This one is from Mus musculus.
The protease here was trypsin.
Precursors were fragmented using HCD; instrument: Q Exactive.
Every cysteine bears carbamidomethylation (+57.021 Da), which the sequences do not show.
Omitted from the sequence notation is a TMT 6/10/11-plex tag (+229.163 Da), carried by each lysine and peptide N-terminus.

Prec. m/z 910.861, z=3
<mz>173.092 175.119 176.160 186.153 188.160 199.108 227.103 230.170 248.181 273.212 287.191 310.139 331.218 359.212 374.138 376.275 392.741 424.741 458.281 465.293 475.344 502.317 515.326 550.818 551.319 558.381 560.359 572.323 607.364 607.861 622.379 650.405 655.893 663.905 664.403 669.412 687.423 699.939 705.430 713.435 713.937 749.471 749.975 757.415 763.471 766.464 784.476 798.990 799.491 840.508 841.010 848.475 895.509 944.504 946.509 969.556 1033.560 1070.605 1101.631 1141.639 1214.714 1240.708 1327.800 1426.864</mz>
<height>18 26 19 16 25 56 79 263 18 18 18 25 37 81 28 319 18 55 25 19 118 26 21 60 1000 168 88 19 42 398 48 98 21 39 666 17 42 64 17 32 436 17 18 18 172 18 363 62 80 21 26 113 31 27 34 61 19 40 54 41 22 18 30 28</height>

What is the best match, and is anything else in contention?
EVNKGDILVVATGQPEM[Oxidation]VK - near certain

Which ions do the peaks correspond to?
173.092,int(AT)
199.108,int(PE-CO)
227.103,int(PE)
230.170,whole tag
331.218,a1+
359.212,b1+
374.138,int(PEM[Oxidation])
376.275,y1+
392.741,y5-CH4SO++
424.741,y5++
458.281,b2+
465.293,b4++
475.344,y2+
551.319,b6++
558.381,y3-CH4SO+
572.323,b3+
607.861,b7++
622.379,y3+
655.893,b8-NH3++
664.403,b8++
687.423,y4-CH4SO+
705.430,b9-NH3++
713.937,b9++
763.471,b10++
784.476,y5-CH4SO+
798.990,b11++
799.491,b11++ isotope
840.508,b12-H2O++
841.010,b12-H2O++ isotope
848.475,y5+
969.556,y7-CH4SO+
1033.560,y7+
1070.605,y8-CH4SO+
1101.631,b6+
1141.639,y9-CH4SO+
1214.714,b7+
1240.708,y10-CH4SO+
1327.800,b8+
1426.864,b9+

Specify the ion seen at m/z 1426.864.
m/z 1426.864, ion b9+, the first 9 residues (EVNKGDILV), charge 1+.

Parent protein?
C-1-tetrahydrofolate synthase, cytoplasmic (Mthfd1, Q922D8), residues 205 to 223.